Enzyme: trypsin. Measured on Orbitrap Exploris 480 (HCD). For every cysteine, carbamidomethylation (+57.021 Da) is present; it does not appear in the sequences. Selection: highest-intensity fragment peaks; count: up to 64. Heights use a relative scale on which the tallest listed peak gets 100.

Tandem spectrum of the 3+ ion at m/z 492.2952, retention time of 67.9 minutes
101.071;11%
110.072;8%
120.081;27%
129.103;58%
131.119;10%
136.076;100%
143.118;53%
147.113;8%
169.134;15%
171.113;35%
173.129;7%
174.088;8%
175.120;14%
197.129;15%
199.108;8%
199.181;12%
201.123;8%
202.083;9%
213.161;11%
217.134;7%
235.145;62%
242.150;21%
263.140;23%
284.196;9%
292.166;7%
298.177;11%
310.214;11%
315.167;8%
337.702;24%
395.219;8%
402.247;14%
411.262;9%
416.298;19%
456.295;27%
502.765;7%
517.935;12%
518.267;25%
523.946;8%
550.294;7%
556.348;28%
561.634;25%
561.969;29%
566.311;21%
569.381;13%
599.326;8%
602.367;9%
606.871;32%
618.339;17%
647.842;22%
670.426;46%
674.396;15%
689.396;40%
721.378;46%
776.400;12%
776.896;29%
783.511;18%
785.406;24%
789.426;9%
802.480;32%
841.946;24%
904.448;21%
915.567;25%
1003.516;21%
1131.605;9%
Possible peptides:
#1 YVTPVLLSADIRK (99%)
PTMs: none
Intensity explained: 35%
Backbone bonds with an ion: 8 of 12
Interpreted peaks:
y1 +K 147.113
y3 +IR 416.298
y5 +AD 602.367
y6 +S 689.396
y7 +L 802.480
y8 +L 915.567
y10 2+ +PV 556.348
y11 2+ +T 606.871
b2 +YV 263.140
y1-H2O 129.103
a2 235.145
internal VTP 298.177
internal PVL 310.214
internal TPVL 411.262
Y immonium 136.076
Likely co-fragmented peptide: LGILQFYKVDDSGKVQR, charge 4, m/z 492.28; its peaks: b2 171.113, y1 175.120, b3 284.196, y3 402.247, y6 674.396, y7 789.426, y8 904.448, y9 1003.516